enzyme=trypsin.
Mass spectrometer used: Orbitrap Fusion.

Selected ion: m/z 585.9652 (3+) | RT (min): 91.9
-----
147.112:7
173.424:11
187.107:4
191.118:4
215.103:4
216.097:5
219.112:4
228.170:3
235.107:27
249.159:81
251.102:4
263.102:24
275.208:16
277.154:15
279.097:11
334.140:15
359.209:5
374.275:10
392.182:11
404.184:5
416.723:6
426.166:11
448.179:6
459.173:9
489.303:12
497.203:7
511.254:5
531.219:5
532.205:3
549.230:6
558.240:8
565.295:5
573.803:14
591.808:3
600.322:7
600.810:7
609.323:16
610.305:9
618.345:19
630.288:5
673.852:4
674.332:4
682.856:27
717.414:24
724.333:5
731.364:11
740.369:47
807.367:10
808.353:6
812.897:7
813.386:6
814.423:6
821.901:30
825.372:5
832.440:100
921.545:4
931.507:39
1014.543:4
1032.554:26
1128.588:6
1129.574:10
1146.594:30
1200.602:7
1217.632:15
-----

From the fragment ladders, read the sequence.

The uncharged mass of the precursor at m/z 585.9652 (3+) is 1754.874 Da.

y series, read from the C-terminus, starting from water plus a proton (19.018):
y1 147.112: +128.094 = K
y2 275.208: +128.096 = K
y3 374.275: +99.067 = V
y4 489.303: +115.028 = D
y5 618.345: +129.042 = E
y6 717.414: +99.069 = V
y7 832.440: +115.026 = D
y8 931.507: +99.067 = V
y9 1032.554: +101.047 = T
y10 1146.594: +114.040 = N
y11 1217.632: +71.038 = A
Taking the last y ion from MH+ leaves 538.25 = a gap of unknown composition

In the b series, reading runs from the N-terminus and begins at a proton (1.007):
b2 277.154: +276.147 = maybe L/I + Y; order not shown
b3 392.182: +115.028 = D
b(n) 724.333: +332.151 = a gap of unknown composition
b(n) 825.372: +101.039 = T

From b 392.182, y 1217.632 and the neutral mass: 147.07 = F

What the steps support is {276.147}DFANTVDVEDVKK; they leave the rest open.

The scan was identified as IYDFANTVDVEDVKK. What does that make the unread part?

IY weighs 276.147, for the gap of 276.147.
The whole peptide comes to 1754.873 Da, against 1754.874 measured.

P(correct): 99%
Explained peaks: 147.11 y1; 187.11 VD-CO internal; 191.12 FA-CO internal; 215.10 VD internal; 216.10 NT internal; 219.11 FA internal; 228.17 VK internal; 235.11 DF-CO internal; 249.16 a2; 251.10 YD-CO internal; 263.10 DF internal; 275.21 y2; 277.15 b2; 279.10 YD internal; 334.14 DFA internal; 359.21 y6++; 374.28 y3; 392.18 b3; 416.72 y7++; 426.17 YDF internal; 448.18 DFAN internal; 459.17 DVED internal; 489.30 y4; 497.20 YDFA internal; 565.30 y10-NH3++; 573.80 y10++; 600.32 y11-H2O++; 600.81 y11-NH3++; 609.32 y11++; 618.35 y5; 673.85 y12-H2O++; 682.86 y12++; 717.41 y6; 724.33 b6; 731.36 y13-H2O++; 740.37 y13++; 807.37 b7-H2O; 808.35 b7-NH3; 812.90 y14-H2O++; 813.39 y14-NH3++; 814.42 y7-H2O; 821.90 y14++; 825.37 b7; 832.44 y7; 931.51 y8; 1014.54 y9-H2O; 1032.55 y9; 1128.59 y10-H2O; 1129.57 y10-NH3; 1146.59 y10; 1200.60 y11-NH3; 1217.63 y11